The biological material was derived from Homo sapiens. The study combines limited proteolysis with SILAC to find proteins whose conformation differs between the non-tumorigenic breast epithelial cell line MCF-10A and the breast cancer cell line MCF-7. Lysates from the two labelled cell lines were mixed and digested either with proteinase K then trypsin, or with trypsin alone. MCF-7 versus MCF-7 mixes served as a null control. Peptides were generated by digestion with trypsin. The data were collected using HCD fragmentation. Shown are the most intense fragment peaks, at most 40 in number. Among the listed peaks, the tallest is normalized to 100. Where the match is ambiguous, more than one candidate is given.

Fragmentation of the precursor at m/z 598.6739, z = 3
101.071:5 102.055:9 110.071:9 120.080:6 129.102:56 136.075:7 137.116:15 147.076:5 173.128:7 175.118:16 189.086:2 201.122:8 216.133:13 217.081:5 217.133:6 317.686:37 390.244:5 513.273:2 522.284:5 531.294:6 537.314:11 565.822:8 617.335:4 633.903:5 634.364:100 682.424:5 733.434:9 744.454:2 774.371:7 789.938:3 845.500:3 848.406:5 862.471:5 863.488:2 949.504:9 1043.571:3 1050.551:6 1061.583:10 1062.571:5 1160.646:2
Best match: SKSKITVTSEVPFSKR
Match probability: 99%
Calculated monoisotopic mass: 1793.0047 Da; Error: -2.7 ppm; Source protein: Large ribosomal subunit protein eL22 (RPL22, P35268); Location: 66-81; Protein's organism: Homo sapiens; Order taken from the database: S1-K2, S3-V7, S14-K15
Assigned peaks: {"y1+": 175.118, "y3+": 390.244, "y4+": 537.314, "y5+": 634.364, "y5++": 317.686, "y6+": 733.434, "y7+": 862.471, "y8+": 949.504, "y9+": 1050.551, "y14++": 789.938, "b2+": 216.133, "b7+": 744.454, "b8+": 845.500, "b10+": 1061.583, "b10++": 531.294, "b11+": 1160.646, "y5-NH3+": 617.335, "b10-H2O+": 1043.571, "b10-H2O++": 522.284, "TV-CO internal": 173.128, "TS internal": 189.086, "TV internal": 201.122, "SE internal": 217.081, "immonium E": 102.055, "immonium F": 120.080}